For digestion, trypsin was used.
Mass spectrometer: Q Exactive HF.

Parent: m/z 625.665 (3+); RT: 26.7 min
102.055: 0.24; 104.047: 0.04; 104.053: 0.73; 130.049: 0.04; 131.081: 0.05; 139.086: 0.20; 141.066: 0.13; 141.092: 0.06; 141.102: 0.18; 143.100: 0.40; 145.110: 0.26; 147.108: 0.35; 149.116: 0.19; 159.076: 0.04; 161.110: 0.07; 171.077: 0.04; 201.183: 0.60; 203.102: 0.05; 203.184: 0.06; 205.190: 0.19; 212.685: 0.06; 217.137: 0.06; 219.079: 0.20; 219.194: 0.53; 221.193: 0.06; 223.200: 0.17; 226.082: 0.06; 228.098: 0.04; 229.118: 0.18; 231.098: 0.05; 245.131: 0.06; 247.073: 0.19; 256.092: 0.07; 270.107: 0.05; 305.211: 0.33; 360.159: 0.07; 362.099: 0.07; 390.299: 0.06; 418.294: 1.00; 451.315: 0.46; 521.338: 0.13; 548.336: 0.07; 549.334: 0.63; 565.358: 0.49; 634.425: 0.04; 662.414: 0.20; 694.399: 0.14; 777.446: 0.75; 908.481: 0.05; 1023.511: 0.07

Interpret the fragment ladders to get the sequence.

The precursor appears at m/z 625.665 with charge 3+; its neutral mass is 1873.973 Da.

y series, C-terminal residue first, counted from water plus a proton (19.018):
y1 451.315: +432.297 = K(+304.21)
y2 565.358: +114.043 = N
y3 694.399: +129.041 = E
Difference between MH+ and the last y ion: 1180.58 = a gap, not read here

b series, N-terminal residue first, counted from a proton (1.007):
b1 418.294: +417.287 = L/I with the terminal +304.21
b2 549.334: +131.040 = M
b3 662.414: +113.080 = L/I
b4 777.446: +115.032 = D
b5 908.481: +131.035 = M
b6 1023.511: +115.030 = D

Joining the ladders at b 1023.511 and y 694.399: 158.08 = a gap that could be A + S, or G + T

Result: [+304.2054]-LMLDMD<gap 158.08>ENK[+304.2054], incomplete where a mass is shown. Any L could be I.

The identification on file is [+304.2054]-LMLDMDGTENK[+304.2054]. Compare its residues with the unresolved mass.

158.08 Da is GT, whose residues add up to 158.069.
Its calculated mass is 1873.974 Da, and the precursor gives 1873.973.

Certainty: secure, 99%
Fragment ions: {"102.055": "immonium E", "104.053": "immonium M", "131.081": "internal-GT-CO", "141.066": "internal-GT-H2O", "159.076": "internal-GT", "203.102": "internal-TE-CO", "217.137": "internal-ML-CO", "219.079": "internal-DM-CO", "229.118": "internal-LD", "231.098": "internal-TE", "245.131": "internal-ML", "247.073": "internal-DM", "305.211": "cleaved tag", "360.159": "internal-MLD", "362.099": "internal-DMD", "390.299": "a1", "418.294": "b1", "451.315": "y1", "521.338": "a2", "548.336": "y2-NH3", "549.334": "b2", "565.358": "y2", "634.425": "a3", "662.414": "b3", "694.399": "y3", "777.446": "b4", "908.481": "b5", "1023.511": "b6"}